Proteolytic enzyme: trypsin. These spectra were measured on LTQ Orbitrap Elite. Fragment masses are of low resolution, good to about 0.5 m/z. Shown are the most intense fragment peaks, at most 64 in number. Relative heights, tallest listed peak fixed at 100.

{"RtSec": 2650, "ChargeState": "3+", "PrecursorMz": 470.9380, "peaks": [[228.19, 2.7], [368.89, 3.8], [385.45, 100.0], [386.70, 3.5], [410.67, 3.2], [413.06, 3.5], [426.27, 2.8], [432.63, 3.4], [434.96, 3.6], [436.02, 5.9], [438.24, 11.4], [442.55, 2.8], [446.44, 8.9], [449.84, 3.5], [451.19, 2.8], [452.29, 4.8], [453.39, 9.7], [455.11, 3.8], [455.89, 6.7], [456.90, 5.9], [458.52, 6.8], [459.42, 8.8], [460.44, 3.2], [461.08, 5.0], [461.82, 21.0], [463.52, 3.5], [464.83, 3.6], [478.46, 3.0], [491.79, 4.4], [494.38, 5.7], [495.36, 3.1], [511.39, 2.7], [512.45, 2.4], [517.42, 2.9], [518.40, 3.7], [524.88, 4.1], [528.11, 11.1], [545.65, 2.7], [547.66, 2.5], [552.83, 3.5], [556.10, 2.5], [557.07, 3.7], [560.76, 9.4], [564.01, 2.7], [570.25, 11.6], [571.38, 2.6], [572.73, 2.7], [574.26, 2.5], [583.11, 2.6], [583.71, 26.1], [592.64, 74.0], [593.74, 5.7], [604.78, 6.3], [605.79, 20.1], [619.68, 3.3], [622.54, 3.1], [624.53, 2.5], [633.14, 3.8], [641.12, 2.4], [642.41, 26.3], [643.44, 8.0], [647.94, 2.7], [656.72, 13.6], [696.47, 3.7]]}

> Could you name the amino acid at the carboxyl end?
K, lysine.

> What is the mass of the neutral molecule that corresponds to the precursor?
That works out to 1409.792 Da: (m/z − 1.00728) × 3.

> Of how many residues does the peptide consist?
It has 12 residues.

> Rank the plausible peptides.
VKEVADFKVFTK
Reliability: firm

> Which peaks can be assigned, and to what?
494.38 [y4+] | 622.54 [y5+] | 385.45 [y6++] | 528.11 [y9++] | 592.64 [y10++] | 656.72 [y11++] | 228.19 [b2+] | 642.41 [b6+] | 459.42 [b8++] | 438.24 [b4-H2O+ or y11+++] | 643.44 [b6+ iso1]

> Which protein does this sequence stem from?
Filamin-C (Flnc, Q8VHX6), residues 492 to 503.

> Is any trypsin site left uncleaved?
Missed cleavage count: 2; located after K2 and K8.

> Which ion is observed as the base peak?
Ion y6++ is the peak at m/z 385.45: the last 6 residues (FKVFTK), charge 2+.

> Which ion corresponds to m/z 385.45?
At m/z 385.45 the ion is y6++, which denotes the last 6 residues (FKVFTK), charge 2+.